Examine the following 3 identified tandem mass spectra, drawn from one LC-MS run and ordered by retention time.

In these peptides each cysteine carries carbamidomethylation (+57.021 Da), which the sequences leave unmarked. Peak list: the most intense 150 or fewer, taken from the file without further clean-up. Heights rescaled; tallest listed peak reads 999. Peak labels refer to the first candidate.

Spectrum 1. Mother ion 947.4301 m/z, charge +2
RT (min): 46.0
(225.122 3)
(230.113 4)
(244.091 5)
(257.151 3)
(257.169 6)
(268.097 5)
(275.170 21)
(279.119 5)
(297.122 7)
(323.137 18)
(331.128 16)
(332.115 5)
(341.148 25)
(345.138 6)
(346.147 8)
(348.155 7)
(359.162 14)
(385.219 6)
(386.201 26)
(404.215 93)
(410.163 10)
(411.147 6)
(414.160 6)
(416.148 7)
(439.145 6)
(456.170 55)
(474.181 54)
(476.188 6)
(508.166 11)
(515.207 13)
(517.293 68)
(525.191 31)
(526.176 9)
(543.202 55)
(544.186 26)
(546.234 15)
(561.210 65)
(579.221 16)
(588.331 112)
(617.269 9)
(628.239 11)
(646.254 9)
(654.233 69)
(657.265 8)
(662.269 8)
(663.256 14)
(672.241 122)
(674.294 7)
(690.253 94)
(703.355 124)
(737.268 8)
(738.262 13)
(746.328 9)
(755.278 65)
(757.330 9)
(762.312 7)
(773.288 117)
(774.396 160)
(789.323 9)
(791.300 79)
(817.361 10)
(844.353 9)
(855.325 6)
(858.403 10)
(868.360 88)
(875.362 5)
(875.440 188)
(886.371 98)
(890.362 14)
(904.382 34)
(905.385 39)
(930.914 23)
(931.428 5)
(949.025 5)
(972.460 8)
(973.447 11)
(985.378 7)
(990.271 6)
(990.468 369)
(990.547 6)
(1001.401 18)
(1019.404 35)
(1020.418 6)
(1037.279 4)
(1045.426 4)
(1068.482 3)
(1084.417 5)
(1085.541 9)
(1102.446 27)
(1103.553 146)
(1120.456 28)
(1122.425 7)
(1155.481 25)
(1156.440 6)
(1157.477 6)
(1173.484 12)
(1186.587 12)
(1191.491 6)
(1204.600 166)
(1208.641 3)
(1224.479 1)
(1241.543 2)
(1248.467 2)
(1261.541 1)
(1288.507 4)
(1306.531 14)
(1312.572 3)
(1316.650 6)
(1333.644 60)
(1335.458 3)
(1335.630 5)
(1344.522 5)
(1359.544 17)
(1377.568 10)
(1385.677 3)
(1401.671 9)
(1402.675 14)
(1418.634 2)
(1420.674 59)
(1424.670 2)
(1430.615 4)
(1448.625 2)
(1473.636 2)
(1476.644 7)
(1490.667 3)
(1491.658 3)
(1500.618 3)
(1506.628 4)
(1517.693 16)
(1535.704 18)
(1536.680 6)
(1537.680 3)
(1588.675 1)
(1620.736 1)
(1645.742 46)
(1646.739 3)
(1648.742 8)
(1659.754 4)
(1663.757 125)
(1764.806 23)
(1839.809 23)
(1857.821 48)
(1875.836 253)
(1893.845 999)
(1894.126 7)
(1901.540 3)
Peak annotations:
m/z 230.113: internal TQ
m/z 244.091: internal QD
m/z 275.170: y2
m/z 341.148: b3-H2O
m/z 345.138: internal TQD
m/z 386.201: y3-H2O
m/z 404.215: y3
m/z 456.170: b4-H2O
m/z 474.181: b4
m/z 517.293: y4
m/z 543.202: b5-H2O
m/z 544.186: b5-NH3
m/z 561.210: b5
m/z 588.331: y5
m/z 672.241: b6-H2O
m/z 690.253: b6
m/z 703.355: y6
m/z 773.288: b7-H2O
m/z 774.396: y7
m/z 791.300: b7
m/z 858.403: y8-NH3
m/z 875.440: y8
m/z 886.371: b8-H2O
m/z 904.382: b8
m/z 905.385: b8 isotope
m/z 972.460: y9-H2O
m/z 973.447: y9-NH3
m/z 990.468: y9
m/z 1001.401: b9-H2O
m/z 1019.404: b9
m/z 1085.541: y10-H2O
m/z 1102.446: b10-H2O
m/z 1103.553: y10
m/z 1120.456: b10
m/z 1173.484: b11-H2O
m/z 1186.587: y11-H2O
m/z 1191.491: b11
m/z 1204.600: y11
m/z 1288.507: b12-H2O
m/z 1306.531: b12
m/z 1333.644: y12
m/z 1359.544: b13-H2O
m/z 1377.568: b13
m/z 1402.675: y13-H2O
m/z 1420.674: y13
m/z 1473.636: b14-NH3
m/z 1517.693: y14-H2O
m/z 1535.704: y14
m/z 1645.742: y15-H2O
m/z 1646.739: y15-H2O isotope
m/z 1663.757: y15
m/z 1764.806: y16
m/z 1893.845: prec
Best match: ETQDSETLDTADALEQK
Reliability: 99%
Close rivals: none found
Mass error: -1.6 ppm | Backbone bonds with an ion: 15 of 16 | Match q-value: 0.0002 | Measured neutral mass: 1892.846 Da

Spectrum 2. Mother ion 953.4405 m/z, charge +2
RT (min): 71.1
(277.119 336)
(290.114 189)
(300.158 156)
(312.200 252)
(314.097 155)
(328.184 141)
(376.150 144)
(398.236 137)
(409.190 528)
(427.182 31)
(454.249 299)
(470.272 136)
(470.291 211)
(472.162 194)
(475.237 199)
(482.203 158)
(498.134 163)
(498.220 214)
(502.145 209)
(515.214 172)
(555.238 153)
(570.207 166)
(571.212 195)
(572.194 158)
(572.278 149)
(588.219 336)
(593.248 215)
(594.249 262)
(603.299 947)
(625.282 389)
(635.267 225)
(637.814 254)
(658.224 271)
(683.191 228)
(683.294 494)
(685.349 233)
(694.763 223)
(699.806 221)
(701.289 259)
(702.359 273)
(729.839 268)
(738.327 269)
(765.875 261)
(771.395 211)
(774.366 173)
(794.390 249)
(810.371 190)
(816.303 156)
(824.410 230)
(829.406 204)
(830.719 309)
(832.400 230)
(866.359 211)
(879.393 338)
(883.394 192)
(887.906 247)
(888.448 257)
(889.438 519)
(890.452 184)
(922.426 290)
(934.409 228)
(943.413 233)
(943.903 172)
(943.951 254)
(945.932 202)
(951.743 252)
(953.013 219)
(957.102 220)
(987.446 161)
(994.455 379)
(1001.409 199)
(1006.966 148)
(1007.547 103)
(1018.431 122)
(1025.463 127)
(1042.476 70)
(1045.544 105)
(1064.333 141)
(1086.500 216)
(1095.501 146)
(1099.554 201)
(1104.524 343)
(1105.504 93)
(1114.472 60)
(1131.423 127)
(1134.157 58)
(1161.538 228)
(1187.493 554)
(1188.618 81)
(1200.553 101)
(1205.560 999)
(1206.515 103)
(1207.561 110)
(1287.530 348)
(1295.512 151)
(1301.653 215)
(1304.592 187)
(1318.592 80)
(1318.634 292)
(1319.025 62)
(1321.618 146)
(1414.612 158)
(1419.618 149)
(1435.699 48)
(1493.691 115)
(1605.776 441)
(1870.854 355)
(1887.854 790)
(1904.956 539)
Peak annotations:
m/z 475.237: y3
m/z 570.207: b6-H2O
m/z 588.219: b6
m/z 603.299: y4
m/z 683.294: b7-H2O
m/z 685.349: y5-NH3
m/z 702.359: y5
m/z 765.875: y12-NH3²⁺
m/z 774.366: y12²⁺
m/z 794.390: y13-NH3²⁺
m/z 829.406: y14-H2O²⁺
m/z 888.448: y6
m/z 1001.409: b10-NH3
m/z 1018.431: b10
m/z 1086.500: y8-H2O
m/z 1104.524: y8
m/z 1187.493: b11-NH3
m/z 1205.560: y9
m/z 1318.634: y10
m/z 1414.612: b13-NH3
Best match: DDAGQTLTTDWVQWNR
Reliability: 90%
Close rivals: none found
Mass error: +0.6 ppm | Backbone bonds with an ion: 8 of 15 | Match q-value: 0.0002 | Measured neutral mass: 1904.866 Da

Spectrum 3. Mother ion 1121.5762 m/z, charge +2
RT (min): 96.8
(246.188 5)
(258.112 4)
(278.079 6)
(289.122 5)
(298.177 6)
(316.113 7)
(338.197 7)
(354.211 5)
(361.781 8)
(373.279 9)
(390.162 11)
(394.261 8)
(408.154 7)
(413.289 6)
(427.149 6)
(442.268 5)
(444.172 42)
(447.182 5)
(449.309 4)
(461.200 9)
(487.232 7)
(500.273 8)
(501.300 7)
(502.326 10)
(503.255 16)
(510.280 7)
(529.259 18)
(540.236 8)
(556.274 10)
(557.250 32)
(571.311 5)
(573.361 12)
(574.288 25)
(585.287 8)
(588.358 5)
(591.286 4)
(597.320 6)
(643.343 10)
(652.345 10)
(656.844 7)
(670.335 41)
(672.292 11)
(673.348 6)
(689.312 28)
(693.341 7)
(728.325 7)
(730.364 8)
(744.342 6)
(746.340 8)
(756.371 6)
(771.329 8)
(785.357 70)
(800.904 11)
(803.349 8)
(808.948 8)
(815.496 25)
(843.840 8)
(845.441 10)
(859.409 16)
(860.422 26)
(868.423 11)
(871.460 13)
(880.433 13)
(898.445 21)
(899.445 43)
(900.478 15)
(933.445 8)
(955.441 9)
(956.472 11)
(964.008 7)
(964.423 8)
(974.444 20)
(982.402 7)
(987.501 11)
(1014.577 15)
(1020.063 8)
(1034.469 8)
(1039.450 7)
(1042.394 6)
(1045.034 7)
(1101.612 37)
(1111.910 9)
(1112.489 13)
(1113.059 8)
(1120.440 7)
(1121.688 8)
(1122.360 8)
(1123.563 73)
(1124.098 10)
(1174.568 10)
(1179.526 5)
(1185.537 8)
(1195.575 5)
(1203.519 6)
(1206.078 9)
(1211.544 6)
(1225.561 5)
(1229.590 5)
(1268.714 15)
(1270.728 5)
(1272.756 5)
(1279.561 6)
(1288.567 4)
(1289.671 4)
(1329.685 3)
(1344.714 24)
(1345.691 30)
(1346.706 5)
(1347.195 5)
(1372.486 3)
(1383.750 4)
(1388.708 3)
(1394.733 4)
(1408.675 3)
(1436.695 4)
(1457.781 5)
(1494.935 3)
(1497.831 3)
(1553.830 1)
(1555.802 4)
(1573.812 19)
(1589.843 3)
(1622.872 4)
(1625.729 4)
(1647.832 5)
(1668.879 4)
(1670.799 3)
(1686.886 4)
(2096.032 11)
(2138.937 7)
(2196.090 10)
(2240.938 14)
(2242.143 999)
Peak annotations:
m/z 316.113: b3
m/z 373.279: y3
m/z 427.149: b4-NH3
m/z 444.172: b4
m/z 502.326: y4
m/z 529.259: a5
m/z 540.236: b5-NH3
m/z 557.250: b5
m/z 573.361: y5
m/z 670.335: b6
m/z 785.357: b7
m/z 815.496: y7
m/z 880.433: b8-H2O
m/z 898.445: b8
m/z 964.008: y18²⁺
m/z 1014.577: y9
m/z 1101.612: y10
m/z 1113.059: prec-NH3²⁺
m/z 1211.544: b12-NH3
m/z 1344.714: y13
m/z 1457.781: y14
m/z 1555.802: y15-NH3
m/z 1668.879: y16-NH3
m/z 2096.032: b20
m/z 2242.143: prec
Best match: ADEQILDIGDASAQELAEILK
Reliability: 99%
Close rivals: none found
Mass error: +0.1 ppm | Backbone bonds with an ion: 13 of 20 | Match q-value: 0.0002 | Measured neutral mass: 2241.138 Da

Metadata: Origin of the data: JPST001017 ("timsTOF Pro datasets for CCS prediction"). Sample organism: Escherichia coli. Tryptic digest of Escherichia coli proteins was fractionated by strong cation exchange (SCX) StageTips and measured on a trapped ion mobility instrument. The data serve to test a model that predicts peptide collision cross section (CCS) values. Recorded for this sample: run type: fraction series; extract: tryptic digest, SCX StageTip fractionation; fraction: SCX fraction 2. For digestion, trypsin was used. The spectra were recorded on timsTOF Pro.